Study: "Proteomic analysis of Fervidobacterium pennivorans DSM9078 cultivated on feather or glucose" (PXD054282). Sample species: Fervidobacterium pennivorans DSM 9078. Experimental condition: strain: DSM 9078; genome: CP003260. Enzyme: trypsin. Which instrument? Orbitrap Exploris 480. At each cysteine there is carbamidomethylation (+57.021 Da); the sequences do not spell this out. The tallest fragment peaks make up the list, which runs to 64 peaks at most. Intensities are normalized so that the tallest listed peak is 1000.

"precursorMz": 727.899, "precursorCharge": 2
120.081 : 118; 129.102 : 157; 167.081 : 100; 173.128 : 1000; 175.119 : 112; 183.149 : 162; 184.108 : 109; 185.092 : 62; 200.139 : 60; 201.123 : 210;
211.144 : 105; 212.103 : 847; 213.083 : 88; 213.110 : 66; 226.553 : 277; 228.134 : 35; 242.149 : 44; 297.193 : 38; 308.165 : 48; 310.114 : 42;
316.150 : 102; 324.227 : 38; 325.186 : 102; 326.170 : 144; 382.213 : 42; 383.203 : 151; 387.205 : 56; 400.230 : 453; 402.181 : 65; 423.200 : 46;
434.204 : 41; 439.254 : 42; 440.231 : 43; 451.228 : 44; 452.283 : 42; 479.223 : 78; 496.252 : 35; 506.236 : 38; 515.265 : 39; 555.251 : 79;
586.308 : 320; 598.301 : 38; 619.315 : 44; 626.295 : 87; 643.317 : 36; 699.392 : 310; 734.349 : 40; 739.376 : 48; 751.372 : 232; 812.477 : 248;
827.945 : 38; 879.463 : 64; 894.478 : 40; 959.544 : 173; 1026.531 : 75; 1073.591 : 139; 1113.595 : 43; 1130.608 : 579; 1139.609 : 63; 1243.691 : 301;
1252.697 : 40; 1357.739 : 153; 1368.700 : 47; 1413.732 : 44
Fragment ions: 175.12 y1 +R | 400.23 y3 +PQ | 586.31 y4 +W | 699.39 y5 +L | 812.48 y6 +L | 959.54 y7 +F | 1073.59 y8 +N | 1130.61 y9 +G | 1243.69 y10 +I | 1357.74 y11 +N | 212.10 b2 +PN | 325.19 b3 +I | 496.25 b5 +GN | 643.32 b6 +F | 383.20 y3-NH3 | 479.22 b5-NH3 | 626.30 b6-NH3 | 739.38 b7-NH3 | 184.11 a2 | 297.19 a3 | 200.14 internal NI-CO | 228.13 internal NI | 120.08 imm. F
Match: PNIGNFLLWPQR, 99%
Share of listed intensity explained: 53% | Source protein: Glutamate dehydrogenase (Ferpe_1357, H9UD41) | Species: Fervidobacterium pennivorans | Measured neutral mass: 1453.783 Da | Specificity: one end was not made by the enzyme | Order not fixed by the main ion series: P10-Q11